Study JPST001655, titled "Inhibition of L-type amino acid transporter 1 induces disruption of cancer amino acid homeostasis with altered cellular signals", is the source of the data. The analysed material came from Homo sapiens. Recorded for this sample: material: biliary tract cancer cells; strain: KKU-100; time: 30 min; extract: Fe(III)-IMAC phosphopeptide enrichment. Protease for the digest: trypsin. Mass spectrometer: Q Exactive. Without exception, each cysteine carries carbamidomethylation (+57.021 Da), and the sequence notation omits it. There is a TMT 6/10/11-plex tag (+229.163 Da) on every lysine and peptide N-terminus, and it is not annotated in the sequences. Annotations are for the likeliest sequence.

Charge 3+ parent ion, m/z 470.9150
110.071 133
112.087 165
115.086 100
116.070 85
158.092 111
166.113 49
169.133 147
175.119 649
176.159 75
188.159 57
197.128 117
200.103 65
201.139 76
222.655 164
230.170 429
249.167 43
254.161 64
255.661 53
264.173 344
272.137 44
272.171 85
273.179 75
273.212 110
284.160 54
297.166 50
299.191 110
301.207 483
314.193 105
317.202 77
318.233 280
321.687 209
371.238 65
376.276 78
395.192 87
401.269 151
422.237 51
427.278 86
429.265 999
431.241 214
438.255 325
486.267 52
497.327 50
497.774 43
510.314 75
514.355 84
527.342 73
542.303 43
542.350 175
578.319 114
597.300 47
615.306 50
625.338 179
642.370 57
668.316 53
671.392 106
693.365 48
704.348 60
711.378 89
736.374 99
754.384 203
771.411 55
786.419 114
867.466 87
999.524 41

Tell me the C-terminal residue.
Arginine, i.e. R.

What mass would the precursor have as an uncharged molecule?
Evaluating 3 × (m/z − 1.00728) gives 1409.723 Da.

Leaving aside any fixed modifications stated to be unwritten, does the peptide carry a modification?
Yes: phosphorylation on T6.

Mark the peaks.
| m/z | ion |
|---|---|
| 175.119 | y1 +R |
| 166.113 | y2++ +R |
| 222.655 | y3++ +L |
| 301.207 | b1 +A |
| 429.265 | b2 +Q |
| 542.350 | b3 +I |
| 671.392 | b4 +E |
| 786.419 | b5 +D |
| 158.092 | y1-NH3 |
| 314.193 | y2-NH3 |
| 427.278 | y3-NH3 |
| 527.342 | y4-H3PO4 |
| 264.173 | y4-H3PO4++ |
| 642.370 | y5-H3PO4 |
| 321.687 | y5-H3PO4++ |
| 771.411 | y6-H3PO4 |
| 273.212 | a1 |
| 401.269 | a2 |
| 514.355 | a3 |
| 438.255 | p-H3PO4+++ |
| 112.087 | Imm-R-NH3 |
| 230.170 | tag ion |

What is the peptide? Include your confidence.
AQIEDT(+79.97)LRR 99%